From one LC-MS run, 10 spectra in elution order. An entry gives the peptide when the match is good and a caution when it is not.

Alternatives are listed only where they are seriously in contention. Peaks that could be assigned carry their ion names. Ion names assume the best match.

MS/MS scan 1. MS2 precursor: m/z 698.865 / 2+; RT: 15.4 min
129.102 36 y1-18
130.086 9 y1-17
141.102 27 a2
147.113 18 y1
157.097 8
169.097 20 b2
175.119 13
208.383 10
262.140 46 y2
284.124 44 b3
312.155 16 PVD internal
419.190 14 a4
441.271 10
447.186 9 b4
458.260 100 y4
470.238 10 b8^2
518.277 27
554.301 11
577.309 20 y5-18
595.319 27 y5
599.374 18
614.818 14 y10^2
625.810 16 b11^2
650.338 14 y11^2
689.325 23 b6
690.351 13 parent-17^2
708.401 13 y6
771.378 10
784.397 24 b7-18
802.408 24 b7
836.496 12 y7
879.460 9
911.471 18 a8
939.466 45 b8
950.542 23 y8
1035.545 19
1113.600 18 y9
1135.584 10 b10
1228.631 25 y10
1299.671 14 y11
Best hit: PADYNKIHPVDK
Reliability: 0.99
Also possible: none close
PTMs: none
Calculated monoisotopic mass: 1395.7147 Da
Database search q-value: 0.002
Source protein: Aconitate hydratase, mitochondrial (ACO2, Q99798)
Protein positions: 712-723
Termini: one end was not made by the enzyme

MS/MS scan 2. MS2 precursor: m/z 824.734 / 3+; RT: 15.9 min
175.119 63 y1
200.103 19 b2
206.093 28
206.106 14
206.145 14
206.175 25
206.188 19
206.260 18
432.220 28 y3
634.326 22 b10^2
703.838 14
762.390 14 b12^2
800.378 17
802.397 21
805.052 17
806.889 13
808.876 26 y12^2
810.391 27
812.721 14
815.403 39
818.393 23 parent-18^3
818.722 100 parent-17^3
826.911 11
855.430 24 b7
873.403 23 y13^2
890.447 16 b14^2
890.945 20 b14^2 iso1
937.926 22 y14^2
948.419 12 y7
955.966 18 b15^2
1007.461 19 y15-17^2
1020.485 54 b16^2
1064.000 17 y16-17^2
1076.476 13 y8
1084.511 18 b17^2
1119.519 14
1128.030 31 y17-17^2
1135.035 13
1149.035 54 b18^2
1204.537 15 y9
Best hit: AQQLREEQQRQQQQMEQER picked at isotope +1
Reliability: 0.99
Also possible: none close
PTMs: none
Calculated monoisotopic mass: 2470.1731 Da
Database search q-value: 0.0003
Source protein: Plectin (PLEC, Q15149)
Protein positions: 2664-2682

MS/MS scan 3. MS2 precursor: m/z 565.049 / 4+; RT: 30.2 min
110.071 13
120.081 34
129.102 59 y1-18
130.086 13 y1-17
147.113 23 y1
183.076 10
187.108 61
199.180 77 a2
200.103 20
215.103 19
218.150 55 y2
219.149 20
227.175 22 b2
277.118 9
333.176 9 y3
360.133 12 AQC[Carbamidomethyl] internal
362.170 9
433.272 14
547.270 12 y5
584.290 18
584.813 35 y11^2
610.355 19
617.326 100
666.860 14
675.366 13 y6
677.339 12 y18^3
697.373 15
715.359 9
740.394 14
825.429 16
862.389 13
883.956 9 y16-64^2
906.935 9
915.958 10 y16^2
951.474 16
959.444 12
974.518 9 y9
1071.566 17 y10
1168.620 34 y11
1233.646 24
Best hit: IIAQC[Carbamidomethyl]LNKM[Oxidation]PPGEIKVDDAK picked at isotope +1
Reliability: 0.99
Also possible: none close
PTMs: carbamidomethylation on C5 and oxidation on M9
Calculated monoisotopic mass: 2255.1654 Da
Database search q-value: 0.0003
Source protein: NADH dehydrogenase [ubiquinone] iron-sulfur protein 2, mitochondrial (NDUFS2, O75306)
Protein positions: 343-362

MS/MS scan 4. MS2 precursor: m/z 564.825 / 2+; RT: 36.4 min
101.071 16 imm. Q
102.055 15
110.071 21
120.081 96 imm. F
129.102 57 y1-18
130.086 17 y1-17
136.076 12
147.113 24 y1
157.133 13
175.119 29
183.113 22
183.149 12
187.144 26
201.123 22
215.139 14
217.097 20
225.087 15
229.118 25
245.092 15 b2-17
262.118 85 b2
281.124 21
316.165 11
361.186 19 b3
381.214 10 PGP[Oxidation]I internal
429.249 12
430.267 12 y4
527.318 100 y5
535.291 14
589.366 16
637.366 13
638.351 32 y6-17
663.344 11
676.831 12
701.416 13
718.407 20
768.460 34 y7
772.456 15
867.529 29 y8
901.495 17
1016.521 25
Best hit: FNVIQPGP[Oxidation]IK
Reliability: 0.45
Also possible: FNVIQP[Oxidation]GPIK (0.25)

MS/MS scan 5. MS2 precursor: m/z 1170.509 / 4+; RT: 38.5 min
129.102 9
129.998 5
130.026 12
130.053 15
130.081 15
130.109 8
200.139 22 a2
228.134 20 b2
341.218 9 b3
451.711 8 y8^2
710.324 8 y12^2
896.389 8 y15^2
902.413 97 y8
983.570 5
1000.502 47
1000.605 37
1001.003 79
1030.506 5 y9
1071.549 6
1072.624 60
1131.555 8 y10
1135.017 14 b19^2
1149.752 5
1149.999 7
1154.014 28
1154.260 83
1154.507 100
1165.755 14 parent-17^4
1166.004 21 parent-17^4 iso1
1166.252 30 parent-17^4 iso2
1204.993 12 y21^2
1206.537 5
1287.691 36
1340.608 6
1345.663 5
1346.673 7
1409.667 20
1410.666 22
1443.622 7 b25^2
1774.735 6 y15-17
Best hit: NLIGTYM[Oxidation]C[Carbamidomethyl]IC[Carbamidomethyl]GPGYQRRPDGEGC[Carbamidomethyl]VDENEC[Carbamidomethyl]QTKPGIC[Carbamidomethyl]ENGR picked at isotope +2
Reliability: 0.35
Also possible: NLIGTYMC[Carbamidomethyl]IC[Carbamidomethyl]GP[Oxidation]GYQRRPDGEGC[Carbamidomethyl]VDENEC[Carbamidomethyl]QTKPGIC[Carbamidomethyl]ENGR picked at isotope +2 (0.25)

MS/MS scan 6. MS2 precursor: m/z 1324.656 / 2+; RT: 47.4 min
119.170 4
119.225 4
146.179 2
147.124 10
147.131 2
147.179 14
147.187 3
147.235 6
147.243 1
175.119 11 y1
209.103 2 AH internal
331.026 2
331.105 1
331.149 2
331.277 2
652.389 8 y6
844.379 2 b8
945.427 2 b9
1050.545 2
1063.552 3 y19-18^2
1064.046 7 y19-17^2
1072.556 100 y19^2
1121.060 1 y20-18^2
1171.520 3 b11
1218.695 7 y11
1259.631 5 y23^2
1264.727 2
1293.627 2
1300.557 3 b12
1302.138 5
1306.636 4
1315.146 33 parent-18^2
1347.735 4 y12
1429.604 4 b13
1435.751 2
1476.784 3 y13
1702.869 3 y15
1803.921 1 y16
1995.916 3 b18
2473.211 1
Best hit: EATSDPSRTPEEEPLNLEGLVAHR picked at isotope +1
Reliability: 0.90
Also possible: none close
PTMs: none
Calculated monoisotopic mass: 2646.2885 Da
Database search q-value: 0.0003
Source protein: Tensin-1 (TNS1, Q9HBL0)
Protein positions: 977-1000

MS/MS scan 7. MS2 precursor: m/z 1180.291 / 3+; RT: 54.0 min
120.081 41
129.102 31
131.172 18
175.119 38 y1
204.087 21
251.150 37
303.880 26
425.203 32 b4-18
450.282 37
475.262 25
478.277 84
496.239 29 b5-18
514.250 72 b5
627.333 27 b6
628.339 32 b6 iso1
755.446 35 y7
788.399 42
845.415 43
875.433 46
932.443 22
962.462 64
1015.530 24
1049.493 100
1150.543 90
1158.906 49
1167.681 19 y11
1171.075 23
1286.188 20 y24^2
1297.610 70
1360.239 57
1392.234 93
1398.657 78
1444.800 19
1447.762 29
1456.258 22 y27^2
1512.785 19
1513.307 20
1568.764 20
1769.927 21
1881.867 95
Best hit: ELEAAIQPDTSLVSVM[Oxidation]TVNNEIGVKQPIAEIGR picked at isotope +1
Reliability: 0.60
Also possible: none close

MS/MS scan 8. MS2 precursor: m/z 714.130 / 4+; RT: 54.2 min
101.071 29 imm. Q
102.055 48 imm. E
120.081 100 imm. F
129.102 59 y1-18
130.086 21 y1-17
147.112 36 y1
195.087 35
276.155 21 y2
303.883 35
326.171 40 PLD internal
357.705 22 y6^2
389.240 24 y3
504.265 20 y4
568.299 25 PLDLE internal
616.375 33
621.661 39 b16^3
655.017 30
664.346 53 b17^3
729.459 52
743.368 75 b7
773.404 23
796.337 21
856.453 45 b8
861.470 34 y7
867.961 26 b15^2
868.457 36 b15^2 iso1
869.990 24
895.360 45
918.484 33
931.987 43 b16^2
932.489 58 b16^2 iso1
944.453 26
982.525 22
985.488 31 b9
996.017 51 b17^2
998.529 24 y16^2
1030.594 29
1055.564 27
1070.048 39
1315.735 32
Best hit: VSEREAALEETHRLLQQFPLDLEK picked at isotope +2
Reliability: 0.90
Also possible: none close
PTMs: none
Calculated monoisotopic mass: 2850.4876 Da
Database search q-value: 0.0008
Source protein: Dystrophin (DMD, P11532)
Protein positions: 2677-2700

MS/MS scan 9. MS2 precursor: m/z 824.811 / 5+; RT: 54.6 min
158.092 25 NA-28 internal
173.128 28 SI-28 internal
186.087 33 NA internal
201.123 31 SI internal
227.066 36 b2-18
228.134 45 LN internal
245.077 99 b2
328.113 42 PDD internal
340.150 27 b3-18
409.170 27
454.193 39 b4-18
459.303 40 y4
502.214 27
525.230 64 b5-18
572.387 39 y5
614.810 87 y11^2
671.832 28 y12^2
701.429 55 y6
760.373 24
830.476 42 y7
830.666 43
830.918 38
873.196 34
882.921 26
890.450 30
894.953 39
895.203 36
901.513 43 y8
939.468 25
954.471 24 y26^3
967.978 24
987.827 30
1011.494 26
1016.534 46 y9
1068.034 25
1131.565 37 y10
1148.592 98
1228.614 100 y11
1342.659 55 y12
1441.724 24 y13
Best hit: EDLNASGLTGSIVGHVGDGNFHC[Carbamidomethyl]ILLVNPDDAEELGRVK picked at isotope +2
Reliability: 0.65
Also possible: EDLNASGLTGSIVGHVGDGN[Deamidated]FHC[Carbamidomethyl]ILLVNPDDAEELGRVK picked at isotope +1 (0.20)
Source protein: Probable D-lactate dehydrogenase, mitochondrial (LDHD, Q86WU2)
Protein positions: 407-445

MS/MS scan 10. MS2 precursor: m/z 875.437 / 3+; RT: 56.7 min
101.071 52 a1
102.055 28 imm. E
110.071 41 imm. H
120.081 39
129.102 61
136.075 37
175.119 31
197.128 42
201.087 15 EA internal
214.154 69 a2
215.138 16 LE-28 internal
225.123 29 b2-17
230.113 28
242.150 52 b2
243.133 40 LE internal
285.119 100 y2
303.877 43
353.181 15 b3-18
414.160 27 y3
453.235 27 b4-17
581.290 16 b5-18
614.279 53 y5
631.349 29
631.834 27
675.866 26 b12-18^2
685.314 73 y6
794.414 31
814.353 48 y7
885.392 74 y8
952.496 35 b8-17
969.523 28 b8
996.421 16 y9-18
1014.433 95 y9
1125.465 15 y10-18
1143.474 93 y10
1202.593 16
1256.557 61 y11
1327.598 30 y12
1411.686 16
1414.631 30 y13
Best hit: QLEVEKLELQSALEEAEASLEHE
Reliability: 0.99
Also possible: none close
PTMs: none
Calculated monoisotopic mass: 2623.2865 Da
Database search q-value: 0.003
Source protein: Myosin-6 (MYH6, P13533)
Protein positions: 1534-1556
Termini: one end was not made by the enzyme

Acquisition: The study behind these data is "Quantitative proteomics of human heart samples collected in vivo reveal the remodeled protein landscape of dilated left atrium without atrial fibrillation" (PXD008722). The sample originates from Homo sapiens. The sample: material: right atrium biopsy; clinical group: mitral valve regurgitation; fraction: 1. enzyme=trypsin. MS instrument: Q Exactive | fragmentation: HCD.